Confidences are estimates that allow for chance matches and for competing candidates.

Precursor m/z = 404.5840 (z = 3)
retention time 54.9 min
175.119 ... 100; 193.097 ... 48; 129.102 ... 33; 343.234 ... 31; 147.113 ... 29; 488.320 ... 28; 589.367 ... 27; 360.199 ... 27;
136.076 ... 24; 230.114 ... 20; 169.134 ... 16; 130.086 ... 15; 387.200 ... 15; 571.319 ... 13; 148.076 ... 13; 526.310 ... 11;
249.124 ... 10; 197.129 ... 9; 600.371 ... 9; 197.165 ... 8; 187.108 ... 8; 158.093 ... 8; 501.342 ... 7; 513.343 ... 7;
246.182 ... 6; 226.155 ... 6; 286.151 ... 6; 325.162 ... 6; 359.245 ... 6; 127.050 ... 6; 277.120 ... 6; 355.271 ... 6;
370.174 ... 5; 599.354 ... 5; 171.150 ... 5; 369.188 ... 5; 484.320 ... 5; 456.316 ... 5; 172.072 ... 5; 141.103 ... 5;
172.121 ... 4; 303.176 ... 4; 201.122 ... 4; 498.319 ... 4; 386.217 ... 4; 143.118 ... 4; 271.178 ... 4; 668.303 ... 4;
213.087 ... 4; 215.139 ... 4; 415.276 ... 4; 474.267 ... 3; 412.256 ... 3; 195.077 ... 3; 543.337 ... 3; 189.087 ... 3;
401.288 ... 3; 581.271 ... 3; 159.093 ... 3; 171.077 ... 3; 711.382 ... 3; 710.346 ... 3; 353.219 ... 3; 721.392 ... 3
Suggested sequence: KILEQSGLPVK (confidence 99%)
Calculated mass: 1210.7285 Da; Mass error: +1.4 ppm; Intensity explained: 23%; Bonds covered: 7 of 10; Taxon: Bombyx mori; Precursor neutral mass: 1210.730 Da
Peak annotations: 129.10 = y1-H2O+; 343.23 = y3+; 147.11 = y1+; 169.13 = b3-H2O++; 130.09 = y1-NH3+; 600.37 = y6+; 513.34 = y5+; 246.18 = y2+; 355.27 = b3+; 456.32 = y4+; 172.12 = y3++

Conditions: Species: Bombyx mori. Conditions of this sample: material: whole animal; time: egg, freshly laid (white); stage: egg. The proteins had been digested by trypsin. Which instrument and fragmentation? Orbitrap Exploris 480 and HCD.